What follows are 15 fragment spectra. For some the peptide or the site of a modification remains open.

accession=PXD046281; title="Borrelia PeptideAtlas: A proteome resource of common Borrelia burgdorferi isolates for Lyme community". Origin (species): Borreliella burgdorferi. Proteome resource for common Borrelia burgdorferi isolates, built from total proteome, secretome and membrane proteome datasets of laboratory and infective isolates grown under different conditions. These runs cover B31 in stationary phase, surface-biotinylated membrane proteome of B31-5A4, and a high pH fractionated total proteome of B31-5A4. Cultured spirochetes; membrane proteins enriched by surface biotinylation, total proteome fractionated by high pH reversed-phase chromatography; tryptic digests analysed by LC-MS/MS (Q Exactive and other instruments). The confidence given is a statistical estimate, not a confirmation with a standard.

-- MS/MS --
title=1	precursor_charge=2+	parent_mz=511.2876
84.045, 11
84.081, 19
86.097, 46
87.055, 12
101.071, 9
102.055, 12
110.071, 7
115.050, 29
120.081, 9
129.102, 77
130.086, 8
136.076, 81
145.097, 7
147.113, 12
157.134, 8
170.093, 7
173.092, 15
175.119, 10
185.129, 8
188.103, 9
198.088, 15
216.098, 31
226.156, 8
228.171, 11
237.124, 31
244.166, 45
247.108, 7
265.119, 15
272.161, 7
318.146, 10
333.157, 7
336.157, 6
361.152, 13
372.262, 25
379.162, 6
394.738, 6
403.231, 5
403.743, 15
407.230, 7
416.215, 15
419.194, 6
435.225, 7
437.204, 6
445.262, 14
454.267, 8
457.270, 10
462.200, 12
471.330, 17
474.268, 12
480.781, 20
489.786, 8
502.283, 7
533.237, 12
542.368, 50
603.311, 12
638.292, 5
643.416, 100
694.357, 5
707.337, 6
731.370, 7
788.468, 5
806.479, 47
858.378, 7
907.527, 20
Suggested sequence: (+42.01)-ATYTAVKPK isolated at M+1
Match confidence: high
Assigned peaks: y6 (643.42), imm Y (136.08), y1-18 (129.10), y5 (542.37), y7 (806.48), y2 (244.17), internal TY-28 (237.12), y3 (372.26), y8 (907.53), imm K-17 (84.08), y4 (471.33), y7^2+ (403.74), internal TY (265.12), internal TA (173.09), y8-18^2+ (445.26), y1 (147.11), internal VK (228.17), internal YTA-18 (318.15), y2-18 (226.16), y8^2+ (454.27), y1-17 (130.09), internal TAV (272.16), internal TY-18 (247.11), internal TA-28 (145.10), internal YTAV (435.23), precursor-17^2+ (502.28), y7-18^2+ (394.74), internal TYTA (437.20), internal YTA (336.16), y7-18 (788.47)

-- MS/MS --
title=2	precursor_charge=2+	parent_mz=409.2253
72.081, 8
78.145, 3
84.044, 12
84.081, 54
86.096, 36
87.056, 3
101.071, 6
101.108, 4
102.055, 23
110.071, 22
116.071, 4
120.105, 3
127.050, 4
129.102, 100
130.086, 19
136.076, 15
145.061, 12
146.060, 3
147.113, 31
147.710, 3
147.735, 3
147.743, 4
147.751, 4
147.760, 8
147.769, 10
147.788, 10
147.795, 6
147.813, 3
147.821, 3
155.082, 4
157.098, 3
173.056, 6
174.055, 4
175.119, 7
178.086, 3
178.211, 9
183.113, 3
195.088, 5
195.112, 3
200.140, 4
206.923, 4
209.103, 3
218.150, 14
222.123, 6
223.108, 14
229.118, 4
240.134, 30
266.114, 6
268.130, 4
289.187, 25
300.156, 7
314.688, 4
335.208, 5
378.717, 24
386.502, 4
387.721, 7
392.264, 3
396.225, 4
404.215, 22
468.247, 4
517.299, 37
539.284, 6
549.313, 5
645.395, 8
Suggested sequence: (+42.01)-EKIDAAK isolated at M+1
Match confidence: high
Assigned peaks: y1-18 (129.10), imm K-17 (84.08), y5 (517.30), imm L/I (86.10), y1 (147.11), y3 (289.19), imm E (102.06), y4 (404.22), y1-17 (130.09), y2 (218.15), imm E-18 (84.04), y6 (645.40), b2 (300.16), y2-18 (200.14), imm K (101.11), y6-17^2+ (314.69)

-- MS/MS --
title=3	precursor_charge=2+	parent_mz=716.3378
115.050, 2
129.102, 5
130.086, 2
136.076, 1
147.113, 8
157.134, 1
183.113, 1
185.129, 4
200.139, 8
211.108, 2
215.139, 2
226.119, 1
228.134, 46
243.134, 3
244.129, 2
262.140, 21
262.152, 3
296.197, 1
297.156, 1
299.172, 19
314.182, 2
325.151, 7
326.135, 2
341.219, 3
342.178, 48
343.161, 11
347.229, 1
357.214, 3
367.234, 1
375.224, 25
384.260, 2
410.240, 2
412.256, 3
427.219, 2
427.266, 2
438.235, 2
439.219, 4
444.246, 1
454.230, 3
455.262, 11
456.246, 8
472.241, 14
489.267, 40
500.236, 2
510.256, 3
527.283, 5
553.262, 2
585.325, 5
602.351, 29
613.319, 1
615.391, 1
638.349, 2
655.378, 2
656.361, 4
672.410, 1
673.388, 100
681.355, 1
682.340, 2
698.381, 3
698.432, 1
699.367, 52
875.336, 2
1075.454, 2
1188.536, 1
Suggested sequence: NLNLFDSKAS(+79.97)NK isolated at M+1
Match confidence: moderate
Not ruled out: NLNLFDSKAS(+79.97)N(+0.98)K [very low]; NLNLFDS(+79.97)KASN(+0.98)K [very low]
Assigned peaks, taking the likeliest candidate: b3 (342.18), b2 (228.13), b4 (455.26), y1 (147.11), a2 (200.14), b3-17 (325.15), y1-18 (129.10), internal LNL (341.22), y2-17 (244.13), b2-17 (211.11), b4-17 (438.24), a3 (314.18), a4 (427.27), y1-17 (130.09)

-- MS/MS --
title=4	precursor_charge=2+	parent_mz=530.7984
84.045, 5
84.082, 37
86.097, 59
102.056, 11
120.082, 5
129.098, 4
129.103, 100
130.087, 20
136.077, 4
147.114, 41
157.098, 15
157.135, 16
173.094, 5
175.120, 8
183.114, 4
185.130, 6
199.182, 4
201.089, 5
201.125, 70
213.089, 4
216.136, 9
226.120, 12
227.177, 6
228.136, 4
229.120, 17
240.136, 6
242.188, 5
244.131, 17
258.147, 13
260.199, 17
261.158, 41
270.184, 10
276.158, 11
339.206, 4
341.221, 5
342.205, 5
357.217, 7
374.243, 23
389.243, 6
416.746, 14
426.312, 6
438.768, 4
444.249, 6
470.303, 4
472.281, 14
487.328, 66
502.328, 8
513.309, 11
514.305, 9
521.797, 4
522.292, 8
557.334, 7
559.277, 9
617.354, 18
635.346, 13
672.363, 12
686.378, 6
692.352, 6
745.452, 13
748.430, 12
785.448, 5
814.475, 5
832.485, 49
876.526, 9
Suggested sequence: KN(+0.98)ISEIN(+0.98)IK
Match confidence: high
Assigned peaks: y1-18 (129.10), imm L/I (86.10), y1 (147.11), imm K-17 (84.08), y1-17 (130.09), y5 (617.35), b2 (244.13), y2 (260.20), b2-18 (226.12), imm E (102.06), a2 (216.14), precursor-17^2+ (522.29), b3 (357.22), b6 (686.38), b4 (444.25), imm E-18 (84.05), internal IN(+0.98)I (342.21), y2-18 (242.19), precursor-18^2+ (521.80), b3-18 (339.21), y4-18 (470.30)

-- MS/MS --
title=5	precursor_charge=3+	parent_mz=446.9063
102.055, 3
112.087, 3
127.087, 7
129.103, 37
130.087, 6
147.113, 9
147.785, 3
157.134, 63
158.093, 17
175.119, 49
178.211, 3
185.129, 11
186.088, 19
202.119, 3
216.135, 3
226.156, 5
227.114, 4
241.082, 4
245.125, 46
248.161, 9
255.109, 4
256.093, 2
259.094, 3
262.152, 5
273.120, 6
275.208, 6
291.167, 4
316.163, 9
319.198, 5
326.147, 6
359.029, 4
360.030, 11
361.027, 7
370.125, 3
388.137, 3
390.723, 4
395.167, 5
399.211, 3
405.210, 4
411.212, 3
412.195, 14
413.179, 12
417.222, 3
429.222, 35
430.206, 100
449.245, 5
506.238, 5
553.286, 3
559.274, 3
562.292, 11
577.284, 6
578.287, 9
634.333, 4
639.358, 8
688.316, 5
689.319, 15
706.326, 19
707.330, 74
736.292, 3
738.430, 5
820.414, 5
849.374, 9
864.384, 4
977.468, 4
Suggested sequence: no confident match

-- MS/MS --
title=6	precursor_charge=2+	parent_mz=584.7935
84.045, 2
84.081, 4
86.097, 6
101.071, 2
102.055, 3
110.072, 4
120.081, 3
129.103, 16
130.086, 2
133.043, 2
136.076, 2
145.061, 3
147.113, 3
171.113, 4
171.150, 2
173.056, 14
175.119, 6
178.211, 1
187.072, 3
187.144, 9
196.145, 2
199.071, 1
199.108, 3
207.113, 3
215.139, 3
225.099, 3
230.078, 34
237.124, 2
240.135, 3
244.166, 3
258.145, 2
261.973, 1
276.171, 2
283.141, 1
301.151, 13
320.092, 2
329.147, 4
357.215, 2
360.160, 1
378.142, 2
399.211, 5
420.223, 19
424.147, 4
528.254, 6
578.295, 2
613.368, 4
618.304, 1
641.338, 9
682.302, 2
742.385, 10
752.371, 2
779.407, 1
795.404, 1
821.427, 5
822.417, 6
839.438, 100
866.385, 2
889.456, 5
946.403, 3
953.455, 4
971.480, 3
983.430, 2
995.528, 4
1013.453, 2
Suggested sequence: (+42.01)-EGVPTLESHR isolated at M+2
Match confidence: high
Assigned peaks: y7 (839.44), y7^2+ (420.22), y6 (742.39), y5 (641.34), internal TL-28 (187.14), y7-17 (822.42), y1 (175.12), y4 (528.25), imm L/I (86.10), y3 (399.21), y7-18 (821.43), imm H (110.07), internal PT-28 (171.11), y9 (995.53), internal PT (199.11), internal SH (225.10), imm E (102.06), internal TL (215.14), imm E-18 (84.05)

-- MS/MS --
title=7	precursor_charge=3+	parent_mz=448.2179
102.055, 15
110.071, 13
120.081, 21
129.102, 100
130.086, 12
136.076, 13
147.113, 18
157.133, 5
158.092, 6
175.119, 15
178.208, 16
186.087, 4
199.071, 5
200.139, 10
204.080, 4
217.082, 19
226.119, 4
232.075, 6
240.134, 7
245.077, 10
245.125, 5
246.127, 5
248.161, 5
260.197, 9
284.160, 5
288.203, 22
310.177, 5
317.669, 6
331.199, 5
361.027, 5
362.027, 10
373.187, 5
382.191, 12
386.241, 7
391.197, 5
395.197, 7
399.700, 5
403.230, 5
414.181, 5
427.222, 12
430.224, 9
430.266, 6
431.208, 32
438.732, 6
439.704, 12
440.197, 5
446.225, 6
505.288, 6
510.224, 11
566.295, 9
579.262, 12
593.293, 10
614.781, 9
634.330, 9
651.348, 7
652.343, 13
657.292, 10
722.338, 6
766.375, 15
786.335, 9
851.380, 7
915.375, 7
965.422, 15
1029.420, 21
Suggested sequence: IAKNEEFDM(+15.99)TK isolated at M+1
Match confidence: very high
Assigned peaks: y1-18 (129.10), y8 (1029.42), imm F (120.08), y1 (147.11), y8-64 (965.42), imm E (102.06), y9^2+ (579.26), y1-17 (130.09), y4 (510.22), y5-64 (593.29), y5 (657.29), y6 (786.34), y10^2+ (614.78), y7 (915.38), y3 (395.20), y7-64 (851.38), y4-64 (446.23), y6-64 (722.34), y2 (248.16), a2 (157.13), y3-64 (331.20)

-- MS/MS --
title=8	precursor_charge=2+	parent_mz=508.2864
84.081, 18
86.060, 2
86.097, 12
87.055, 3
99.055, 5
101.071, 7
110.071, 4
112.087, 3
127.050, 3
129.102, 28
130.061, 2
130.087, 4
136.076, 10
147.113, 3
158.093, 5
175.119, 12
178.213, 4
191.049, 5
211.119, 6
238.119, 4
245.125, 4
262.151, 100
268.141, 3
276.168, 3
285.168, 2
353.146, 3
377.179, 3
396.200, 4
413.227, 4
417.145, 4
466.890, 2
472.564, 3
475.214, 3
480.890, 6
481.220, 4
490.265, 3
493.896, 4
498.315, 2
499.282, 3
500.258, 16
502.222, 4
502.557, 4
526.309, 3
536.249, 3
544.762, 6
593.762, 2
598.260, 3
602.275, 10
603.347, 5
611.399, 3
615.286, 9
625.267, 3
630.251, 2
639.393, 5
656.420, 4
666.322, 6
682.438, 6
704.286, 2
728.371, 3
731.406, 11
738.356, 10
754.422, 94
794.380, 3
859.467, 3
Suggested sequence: (+42.01)-LQQEVISR isolated at M+1
Match confidence: very high
Assigned peaks: y2 (262.15), y1 (175.12), imm L/I (86.10), y6 (731.41), imm Q (101.07), y5 (603.35), y1-17 (158.09), y2-17 (245.13), imm R-17 (112.09), y7 (859.47)

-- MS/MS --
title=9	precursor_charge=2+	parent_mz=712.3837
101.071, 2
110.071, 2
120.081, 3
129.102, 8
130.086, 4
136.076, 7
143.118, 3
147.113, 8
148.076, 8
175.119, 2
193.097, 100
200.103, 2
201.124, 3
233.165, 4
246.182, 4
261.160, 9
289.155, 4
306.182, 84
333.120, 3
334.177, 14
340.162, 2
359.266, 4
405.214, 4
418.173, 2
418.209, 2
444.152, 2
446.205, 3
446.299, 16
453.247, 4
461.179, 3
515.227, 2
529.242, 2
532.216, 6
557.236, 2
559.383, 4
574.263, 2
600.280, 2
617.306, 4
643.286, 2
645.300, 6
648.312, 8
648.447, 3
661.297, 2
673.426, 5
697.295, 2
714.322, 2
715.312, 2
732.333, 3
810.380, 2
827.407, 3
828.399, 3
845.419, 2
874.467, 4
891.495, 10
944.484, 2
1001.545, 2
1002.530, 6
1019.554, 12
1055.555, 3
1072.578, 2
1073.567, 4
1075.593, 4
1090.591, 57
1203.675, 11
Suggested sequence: not identified

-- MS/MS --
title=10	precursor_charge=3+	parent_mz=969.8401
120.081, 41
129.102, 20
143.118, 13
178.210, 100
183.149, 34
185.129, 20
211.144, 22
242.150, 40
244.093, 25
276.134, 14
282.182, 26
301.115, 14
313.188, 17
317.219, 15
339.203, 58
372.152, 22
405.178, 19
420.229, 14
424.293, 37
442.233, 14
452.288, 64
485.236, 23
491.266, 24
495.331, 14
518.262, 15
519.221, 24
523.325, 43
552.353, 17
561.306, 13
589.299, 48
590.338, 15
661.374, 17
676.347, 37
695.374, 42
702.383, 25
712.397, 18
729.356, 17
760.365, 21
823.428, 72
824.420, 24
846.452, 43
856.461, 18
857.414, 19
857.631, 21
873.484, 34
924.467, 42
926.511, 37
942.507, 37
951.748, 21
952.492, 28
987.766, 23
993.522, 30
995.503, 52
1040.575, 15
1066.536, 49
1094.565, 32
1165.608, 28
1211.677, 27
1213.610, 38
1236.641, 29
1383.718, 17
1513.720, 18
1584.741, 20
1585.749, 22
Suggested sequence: no confident match

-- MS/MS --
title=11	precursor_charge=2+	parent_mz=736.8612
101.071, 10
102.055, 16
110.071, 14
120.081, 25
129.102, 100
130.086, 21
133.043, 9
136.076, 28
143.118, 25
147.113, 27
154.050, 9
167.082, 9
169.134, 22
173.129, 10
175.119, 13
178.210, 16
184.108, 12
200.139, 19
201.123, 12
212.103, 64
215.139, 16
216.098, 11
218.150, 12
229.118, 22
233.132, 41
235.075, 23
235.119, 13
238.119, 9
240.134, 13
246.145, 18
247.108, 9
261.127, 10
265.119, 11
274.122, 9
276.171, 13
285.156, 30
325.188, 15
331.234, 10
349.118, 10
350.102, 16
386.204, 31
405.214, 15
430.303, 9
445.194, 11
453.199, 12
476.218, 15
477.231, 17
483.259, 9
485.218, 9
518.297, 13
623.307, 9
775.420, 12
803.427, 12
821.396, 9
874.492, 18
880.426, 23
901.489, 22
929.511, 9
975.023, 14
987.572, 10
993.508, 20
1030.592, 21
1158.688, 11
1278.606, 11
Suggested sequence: no confident match

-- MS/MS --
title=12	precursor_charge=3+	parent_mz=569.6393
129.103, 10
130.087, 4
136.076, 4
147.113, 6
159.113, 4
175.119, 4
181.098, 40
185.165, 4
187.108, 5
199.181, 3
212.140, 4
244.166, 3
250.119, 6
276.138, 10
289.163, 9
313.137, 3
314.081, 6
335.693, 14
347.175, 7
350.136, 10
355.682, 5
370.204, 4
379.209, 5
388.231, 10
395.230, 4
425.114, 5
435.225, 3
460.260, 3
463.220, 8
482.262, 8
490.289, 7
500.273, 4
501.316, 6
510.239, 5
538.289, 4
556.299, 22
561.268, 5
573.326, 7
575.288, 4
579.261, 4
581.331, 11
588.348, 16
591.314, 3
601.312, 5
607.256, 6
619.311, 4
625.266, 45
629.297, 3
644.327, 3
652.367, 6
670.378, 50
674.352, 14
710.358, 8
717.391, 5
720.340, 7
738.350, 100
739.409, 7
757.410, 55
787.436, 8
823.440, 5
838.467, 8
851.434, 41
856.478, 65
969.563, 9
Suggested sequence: none found

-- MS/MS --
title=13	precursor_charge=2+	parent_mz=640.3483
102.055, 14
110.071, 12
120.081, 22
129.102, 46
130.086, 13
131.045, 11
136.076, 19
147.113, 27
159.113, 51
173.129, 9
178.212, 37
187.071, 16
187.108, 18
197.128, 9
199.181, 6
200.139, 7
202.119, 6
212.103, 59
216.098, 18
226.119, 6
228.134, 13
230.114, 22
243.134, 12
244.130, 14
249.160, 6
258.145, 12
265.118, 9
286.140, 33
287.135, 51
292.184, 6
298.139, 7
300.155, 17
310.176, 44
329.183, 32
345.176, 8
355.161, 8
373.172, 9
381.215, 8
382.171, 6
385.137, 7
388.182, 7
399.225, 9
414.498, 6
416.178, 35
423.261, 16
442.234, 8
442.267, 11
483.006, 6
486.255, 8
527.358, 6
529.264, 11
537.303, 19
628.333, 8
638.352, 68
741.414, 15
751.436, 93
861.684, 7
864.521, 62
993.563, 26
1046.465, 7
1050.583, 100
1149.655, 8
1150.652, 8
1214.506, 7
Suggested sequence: (+42.01)-SVGELLTNIYK isolated at M+1
Match confidence: high
Assigned peaks: y9 (1050.58), y6 (751.44), y5 (638.35), y7 (864.52), y1-18 (129.10), y2 (310.18), b3 (286.14), internal LTN (329.18), y1 (147.11), y8 (993.56), imm Y (136.08), y4 (537.30), internal TN (216.10), internal GEL (300.16), y3 (423.26), internal GE (187.07), a1 (102.06), y1-17 (130.09), internal NI (228.13), internal EL (243.13), a3 (258.15), internal LLTN (442.27), internal VGEL (399.23), y10 iso1 (1150.65), y10 (1149.66), internal NI-28 (200.14)

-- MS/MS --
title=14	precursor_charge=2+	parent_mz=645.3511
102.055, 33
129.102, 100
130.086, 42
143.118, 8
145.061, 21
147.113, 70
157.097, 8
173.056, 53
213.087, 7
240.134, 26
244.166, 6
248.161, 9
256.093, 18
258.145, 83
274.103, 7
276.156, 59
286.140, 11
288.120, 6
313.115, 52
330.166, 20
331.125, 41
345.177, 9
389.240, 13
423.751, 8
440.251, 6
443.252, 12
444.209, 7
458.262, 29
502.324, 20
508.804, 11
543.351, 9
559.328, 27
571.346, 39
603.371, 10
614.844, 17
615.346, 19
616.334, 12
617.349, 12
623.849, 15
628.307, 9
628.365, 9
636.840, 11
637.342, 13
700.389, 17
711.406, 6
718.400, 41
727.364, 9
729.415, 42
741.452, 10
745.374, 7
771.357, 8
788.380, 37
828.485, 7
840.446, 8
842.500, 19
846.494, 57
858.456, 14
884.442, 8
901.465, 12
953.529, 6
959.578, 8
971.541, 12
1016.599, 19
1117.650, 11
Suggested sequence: (+42.01)-ETGIKTDLIEK isolated at M+1
Match confidence: high
Assigned peaks: y1-18 (129.10), y2-18 (258.15), y1 (147.11), y2 (276.16), y7 (846.49), y1-17 (130.09), y6 (718.40), imm E (102.06), internal IKTD (458.26), y10^2+ (559.33), y4 (502.32), internal TDL (330.17), y9 (1016.60), y6-18 (700.39), y3 (389.24), internal TDLI (443.25), y5 (617.35), y10 (1117.65), y9^2+ (508.80), internal KTD (345.18), y7^2+ (423.75), y8 (959.58), y7-18 (828.49)

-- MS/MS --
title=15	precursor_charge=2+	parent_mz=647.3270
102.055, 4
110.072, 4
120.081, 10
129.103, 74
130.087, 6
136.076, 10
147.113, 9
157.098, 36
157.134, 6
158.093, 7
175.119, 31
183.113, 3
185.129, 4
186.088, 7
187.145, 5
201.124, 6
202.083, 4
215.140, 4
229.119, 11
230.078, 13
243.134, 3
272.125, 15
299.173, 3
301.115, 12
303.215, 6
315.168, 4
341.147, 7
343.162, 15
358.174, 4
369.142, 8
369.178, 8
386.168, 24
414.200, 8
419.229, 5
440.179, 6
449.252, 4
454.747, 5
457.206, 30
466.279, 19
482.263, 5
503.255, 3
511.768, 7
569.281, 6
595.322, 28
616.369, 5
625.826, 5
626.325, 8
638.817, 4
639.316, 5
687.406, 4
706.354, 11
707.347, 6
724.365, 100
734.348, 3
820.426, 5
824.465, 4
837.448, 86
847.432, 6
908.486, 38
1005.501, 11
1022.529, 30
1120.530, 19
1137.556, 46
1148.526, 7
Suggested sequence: (+42.01)-LDNAIEEYKR isolated at M+1
Match confidence: very high
Assigned peaks: y5 (724.37), y6 (837.45), y9 (1137.56), y7 (908.49), y1 (175.12), y8 (1022.53), y4 (595.32), y9-17 (1120.53), y3 (466.28), internal DN (230.08), internal DNA (301.12), y8-17 (1005.50), y5-18 (706.35), imm Y (136.08), internal DNAI (414.20), y1-17 (158.09), internal NA (186.09), y8^2+ (511.77), y2 (303.22), y5-18 iso1 (707.35), internal AI-28 (157.13), y7^2+ (454.75), y6-17 (820.43), y6^2+ (419.23), internal DN-28 (202.08), y3-17 (449.25), internal AI (185.13), imm E (102.06), a2 (243.13), internal NAI (299.17), y8-17^2+ (503.26)